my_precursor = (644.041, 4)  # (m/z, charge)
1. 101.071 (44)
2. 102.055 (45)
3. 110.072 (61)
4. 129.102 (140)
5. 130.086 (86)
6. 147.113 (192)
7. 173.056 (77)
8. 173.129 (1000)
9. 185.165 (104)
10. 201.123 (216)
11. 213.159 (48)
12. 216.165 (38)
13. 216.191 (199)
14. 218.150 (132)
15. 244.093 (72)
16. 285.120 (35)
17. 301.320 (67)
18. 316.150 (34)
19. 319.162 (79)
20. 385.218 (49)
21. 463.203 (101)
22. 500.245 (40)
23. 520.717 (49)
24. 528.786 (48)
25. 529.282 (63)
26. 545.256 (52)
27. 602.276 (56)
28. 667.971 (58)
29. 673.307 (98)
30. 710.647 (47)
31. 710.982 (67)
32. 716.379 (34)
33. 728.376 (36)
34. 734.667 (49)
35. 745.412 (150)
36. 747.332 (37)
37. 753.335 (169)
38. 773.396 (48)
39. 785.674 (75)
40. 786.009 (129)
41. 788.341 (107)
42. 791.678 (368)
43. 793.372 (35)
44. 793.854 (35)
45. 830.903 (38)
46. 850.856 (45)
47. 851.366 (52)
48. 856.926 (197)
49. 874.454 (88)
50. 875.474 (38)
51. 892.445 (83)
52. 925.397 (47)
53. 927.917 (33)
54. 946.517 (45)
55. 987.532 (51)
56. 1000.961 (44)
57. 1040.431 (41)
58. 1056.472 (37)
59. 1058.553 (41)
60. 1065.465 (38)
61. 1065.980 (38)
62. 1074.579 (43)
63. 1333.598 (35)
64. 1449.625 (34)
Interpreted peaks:
* 147.113 = y1
* 319.162 = y3
* 545.256 = y5
* 602.276 = y6
* 673.307 = y7
* 788.341 = y8
* 925.397 = y9
* 463.203 = y9^2
* 1040.431 = y10
* 520.717 = y10^2
* 1065.465 = y20^2
* 710.647 = y20^3
* 753.335 = y22^3
* 791.678 = y23^3
* 201.123 = b2
* 316.150 = b3
* 129.102 = y1-H2O
* 130.086 = y1-NH3
* 1056.472 = y20-H2O^2
* 173.129 = a2
* 173.056 = internal-DG
* 244.093 = internal-DGA
* 102.055 = E immonium
* 110.072 = H immonium
* 710.982 = y20^3 isotope
Candidates, best first:
* SLDGAEFSRPASVSEN[+0.9840]HDAGPEGDK: 0.98
Formula: C106H161N31O44; Intensity explained: 57%; Backbone bonds with an ion: 11 of 24; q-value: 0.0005; Organism: Mus musculus; Neutral mass: 2572.135 Da; Order not shown by the fragments: S1-L2, G4-A5, E6-E15, P21-E22, G23-D24

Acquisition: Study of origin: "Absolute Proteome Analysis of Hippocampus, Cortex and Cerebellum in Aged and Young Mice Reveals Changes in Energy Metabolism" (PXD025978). The sample was taken from Mus musculus. Digestion protease: trypsin. These are HCD spectra acquired on Q Exactive HF.